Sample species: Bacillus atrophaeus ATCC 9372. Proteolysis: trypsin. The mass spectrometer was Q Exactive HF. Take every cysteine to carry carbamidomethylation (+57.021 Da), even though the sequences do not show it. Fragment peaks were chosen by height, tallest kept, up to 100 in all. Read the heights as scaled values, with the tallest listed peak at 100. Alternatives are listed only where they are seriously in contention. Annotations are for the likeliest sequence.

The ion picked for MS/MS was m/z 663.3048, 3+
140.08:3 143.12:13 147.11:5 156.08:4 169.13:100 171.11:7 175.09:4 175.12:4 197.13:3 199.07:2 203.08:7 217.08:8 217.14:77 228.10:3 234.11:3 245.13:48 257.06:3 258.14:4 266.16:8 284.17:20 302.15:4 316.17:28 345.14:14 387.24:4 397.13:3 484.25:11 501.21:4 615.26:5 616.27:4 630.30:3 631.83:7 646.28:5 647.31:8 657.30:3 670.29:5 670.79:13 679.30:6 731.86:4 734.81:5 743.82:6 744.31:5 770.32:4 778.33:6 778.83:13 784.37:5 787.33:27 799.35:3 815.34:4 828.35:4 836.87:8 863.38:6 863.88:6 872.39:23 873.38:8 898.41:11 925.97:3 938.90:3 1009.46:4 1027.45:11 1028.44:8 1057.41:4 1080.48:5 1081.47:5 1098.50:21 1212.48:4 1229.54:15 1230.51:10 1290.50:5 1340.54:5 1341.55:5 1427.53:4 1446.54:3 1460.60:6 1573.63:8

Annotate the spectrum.
217.14 a2, 245.13 b2, 316.17 b3, 787.33 y13^2+, 872.39 y15^2+, 1098.50 y9, 284.17 y2, 1229.54 y10, 345.14 internal SEQ, 143.12 internal AV-CO, 778.83 y13-NH3^2+, 670.79 y11-NH3^2+, 898.41 y7, 484.25 y4, 1027.45 y8, 647.31 y5, 217.08 internal SE, 836.87 y14^2+, 873.38 b8-NH3, 266.16 y2-H2O, 203.08 internal MA, 171.11 internal AV, 863.88 y15-NH3^2+, 743.82 y12^2+, 778.33 y13-H2O^2+, 679.30 y11^2+, 863.38 y15-H2O^2+, 734.81 y12-H2O^2+, 784.37 y6, 1081.47 y9-NH3, 670.29 y11-H2O^2+, 744.31 b13-NH3^2+, 147.11 y1, 1080.48 y9-H2O, 1009.46 y8-H2O, 828.35 y14-NH3^2+, 175.09 internal MA-CO, 501.21 internal HYAE, 302.15 internal MAV, 657.30 p-H2O^3+, 199.07 internal SE-H2O

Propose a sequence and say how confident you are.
{"LMAVSEQMAENHYAEHK": "near certain, 99%"}

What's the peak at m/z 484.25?
mz=484.25; ion=y4; description=the last 4 residues (AEHK), charge 1+

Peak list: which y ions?
y1, y2, y4, y5, y6, y7, y8, y9, y10, y11, y12, y13, y14 and y15.

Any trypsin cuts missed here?
None present.